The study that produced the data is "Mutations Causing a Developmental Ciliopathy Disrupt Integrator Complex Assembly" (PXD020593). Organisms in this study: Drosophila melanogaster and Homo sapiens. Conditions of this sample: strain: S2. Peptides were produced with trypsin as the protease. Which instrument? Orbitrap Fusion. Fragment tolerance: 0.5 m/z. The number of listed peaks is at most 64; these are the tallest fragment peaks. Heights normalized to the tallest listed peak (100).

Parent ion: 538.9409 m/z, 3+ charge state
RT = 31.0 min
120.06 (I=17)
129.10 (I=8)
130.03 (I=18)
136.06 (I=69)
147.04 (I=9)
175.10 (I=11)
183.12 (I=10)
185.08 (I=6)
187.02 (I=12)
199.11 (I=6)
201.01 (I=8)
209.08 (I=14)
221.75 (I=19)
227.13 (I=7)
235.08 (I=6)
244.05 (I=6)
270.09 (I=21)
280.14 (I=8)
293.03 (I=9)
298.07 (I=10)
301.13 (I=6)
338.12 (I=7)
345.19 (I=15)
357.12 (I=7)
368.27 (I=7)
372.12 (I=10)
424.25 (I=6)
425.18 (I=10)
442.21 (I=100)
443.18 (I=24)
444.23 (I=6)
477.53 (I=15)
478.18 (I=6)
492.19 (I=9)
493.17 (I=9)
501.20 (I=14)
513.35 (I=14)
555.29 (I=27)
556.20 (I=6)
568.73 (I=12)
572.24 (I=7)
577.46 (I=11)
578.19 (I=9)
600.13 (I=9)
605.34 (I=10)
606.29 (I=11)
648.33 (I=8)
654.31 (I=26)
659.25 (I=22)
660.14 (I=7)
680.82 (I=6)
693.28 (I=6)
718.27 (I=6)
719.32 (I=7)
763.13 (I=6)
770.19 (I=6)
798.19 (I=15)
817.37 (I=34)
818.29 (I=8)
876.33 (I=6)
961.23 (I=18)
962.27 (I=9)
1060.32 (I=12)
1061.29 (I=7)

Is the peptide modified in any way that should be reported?
Yes, the peptide carries cyclisation to pyroglutamate on the N-terminus.

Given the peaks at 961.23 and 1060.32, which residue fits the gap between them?
The match is valine (V): gap 99.09, residue mass 99.07.

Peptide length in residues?
Number of residues: 13.

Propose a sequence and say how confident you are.
[Gln->pyro-Glu]-QWYEAHYVLPLGR
Reliability: very high
Other candidates: none found

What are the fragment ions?
442.21 is y4, 136.06 is imm. Y, 817.37 is y7, 555.29 is y5, 654.31 is y6, 443.18 is y4 iso1, 659.25 is y11++, 270.09 is a2, 221.75 is y4++, 961.23 is b7, 345.19 is y3, 798.19 is b6, 513.35 is y9++, 1060.32 is b8, 568.73 is y10-H2O++, 175.10 is y1, 298.07 is b2, 425.18 is y4-NH3, 578.19 is y10++ or b9-H2O++, 962.27 is b7 iso1, 818.29 is y7 iso1, 1061.29 is b8 iso1, 478.18 is y8++, 424.25 is y4-H2O, 556.20 is y5 iso1